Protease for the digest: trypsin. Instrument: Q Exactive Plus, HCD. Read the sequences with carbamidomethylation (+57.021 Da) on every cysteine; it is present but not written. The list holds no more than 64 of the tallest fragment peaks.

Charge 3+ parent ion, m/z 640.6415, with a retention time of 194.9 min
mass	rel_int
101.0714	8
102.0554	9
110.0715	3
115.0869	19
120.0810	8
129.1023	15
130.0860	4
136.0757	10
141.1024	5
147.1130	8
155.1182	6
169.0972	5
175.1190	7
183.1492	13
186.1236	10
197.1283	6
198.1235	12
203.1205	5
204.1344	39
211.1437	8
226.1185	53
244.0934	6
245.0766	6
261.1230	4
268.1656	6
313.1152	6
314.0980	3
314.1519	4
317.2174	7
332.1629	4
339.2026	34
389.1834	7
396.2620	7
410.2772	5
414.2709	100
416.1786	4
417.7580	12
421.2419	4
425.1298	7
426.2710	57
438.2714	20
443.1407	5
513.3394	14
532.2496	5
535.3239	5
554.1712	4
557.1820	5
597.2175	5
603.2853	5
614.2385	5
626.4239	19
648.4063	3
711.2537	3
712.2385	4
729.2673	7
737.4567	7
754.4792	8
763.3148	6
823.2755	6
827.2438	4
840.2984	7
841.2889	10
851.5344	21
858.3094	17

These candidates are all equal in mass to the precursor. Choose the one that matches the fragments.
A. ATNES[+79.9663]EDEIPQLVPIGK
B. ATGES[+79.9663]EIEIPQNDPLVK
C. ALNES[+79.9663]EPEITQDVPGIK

Candidate A, ATNES[+79.9663]EDEIPQLVPIGK.

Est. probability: 95%
Peak annotations: 101.07 [Q immonium]; 102.06 [E immonium]; 129.10 [y1-H2O+]; 130.09 [y1-NH3+]; 147.11 [y1+]; 183.15 [int. IP-CO]; 186.12 [y2-H2O+]; 197.13 [int. VP]; 198.12 [int. PQ-CO]; 204.13 [y2+]; 211.14 [int. IP]; 226.12 [int. PQ]; 244.09 [int. NE]; 245.08 [int. ED]; 268.17 [int. PIG]; 317.22 [y3+]; 339.20 [int. IPQ]; 396.26 [y4-H2O+]; 414.27 [y4+]; 416.18 [b4+]; 417.76 [y8-NH3++]; 426.27 [y8++]; 438.27 [int. PQLV]; 513.34 [y5+]; 535.32 [int. PQLVP]; 614.24 [b6-H3PO4+]; 626.42 [y6+]; 648.41 [int. PQLVPI]; 729.27 [b7-H3PO4+]; 737.46 [y7-NH3+]; 754.48 [y7+]; 827.24 [b7+]; 851.53 [y8+]; 858.31 [b8-H3PO4+]